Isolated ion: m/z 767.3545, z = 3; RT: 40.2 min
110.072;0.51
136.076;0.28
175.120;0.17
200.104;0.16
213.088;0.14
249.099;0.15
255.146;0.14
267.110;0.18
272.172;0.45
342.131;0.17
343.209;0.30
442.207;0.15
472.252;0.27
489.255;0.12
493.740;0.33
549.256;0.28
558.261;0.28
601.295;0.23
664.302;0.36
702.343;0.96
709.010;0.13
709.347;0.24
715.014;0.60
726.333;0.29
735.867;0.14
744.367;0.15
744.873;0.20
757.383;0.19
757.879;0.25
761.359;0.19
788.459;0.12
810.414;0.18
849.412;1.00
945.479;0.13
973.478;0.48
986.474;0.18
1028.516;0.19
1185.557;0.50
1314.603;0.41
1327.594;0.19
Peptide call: [Acetyl]-DQRPLGTYPDEHFTEEAPR (fairly confident)
Elemental formula: C100H146N28O35
Monoisotopic mass: 2299.0505 Da
Precursor mass error: -3.9 ppm
Matched intensity: 83%
Fragment assignments:
* 110.072 = immonium H
* 136.076 = immonium Y
* 175.120 = y1
* 213.088 = PD internal
* 249.099 = EH-18 internal
* 255.146 = y2-17
* 267.110 = EH internal
* 272.172 = y2
* 342.131 = PDE internal
* 343.209 = y3
* 442.207 = b3
* 472.252 = y4
* 493.740 = y8^2
* 549.256 = y9-18^2
* 558.261 = y9^2
* 601.295 = y5
* 664.302 = y11^2
* 702.343 = y6
* 715.014 = y18^3
* 726.333 = b12^2
* 761.359 = p-18^3
* 810.414 = b7
* 849.412 = y7
* 945.479 = a8
* 973.478 = b8
* 986.474 = y8
* 1185.557 = b10
* 1314.603 = b11
* 1327.594 = y11

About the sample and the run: The biological material was derived from Homo sapiens. Spectra were acquired by HCD fragmentation.